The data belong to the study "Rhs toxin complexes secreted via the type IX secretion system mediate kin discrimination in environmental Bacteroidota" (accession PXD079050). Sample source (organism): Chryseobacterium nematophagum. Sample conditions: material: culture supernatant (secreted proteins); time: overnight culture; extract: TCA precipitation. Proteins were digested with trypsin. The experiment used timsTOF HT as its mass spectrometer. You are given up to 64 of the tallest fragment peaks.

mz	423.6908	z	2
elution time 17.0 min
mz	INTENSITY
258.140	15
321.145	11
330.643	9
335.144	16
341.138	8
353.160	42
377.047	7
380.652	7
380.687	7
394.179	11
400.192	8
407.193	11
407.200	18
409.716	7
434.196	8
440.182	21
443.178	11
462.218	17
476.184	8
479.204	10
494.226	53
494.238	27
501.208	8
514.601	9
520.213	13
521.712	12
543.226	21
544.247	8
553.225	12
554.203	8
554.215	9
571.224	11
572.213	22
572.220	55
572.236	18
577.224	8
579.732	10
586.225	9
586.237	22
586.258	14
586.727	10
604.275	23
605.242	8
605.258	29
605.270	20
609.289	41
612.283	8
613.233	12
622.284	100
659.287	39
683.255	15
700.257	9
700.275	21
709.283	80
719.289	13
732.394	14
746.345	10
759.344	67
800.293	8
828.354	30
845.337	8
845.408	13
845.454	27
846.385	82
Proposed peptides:
1) SHQSMEK, 0.99
Modifications: none | Elemental formula: C33H55N11O13S | Calculated monoisotopic mass: 845.3702 Da | Explained intensity: 35% | Backbone bonds with an ion: 6 of 6 | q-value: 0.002 | Termini: one end was not made by the enzyme
Peak labels: y2-H2O (258.140), b3-H2O (335.144), b3 (353.160), y3 (407.193), b4 (440.182), y4 (494.226), b5-H2O (553.225), b5-NH3 (554.203), b5 (571.224), y5-H2O (604.275), y5-NH3 (605.258), y5 (622.284), b6-NH3 (683.255), b6 (700.275), y6 (759.344)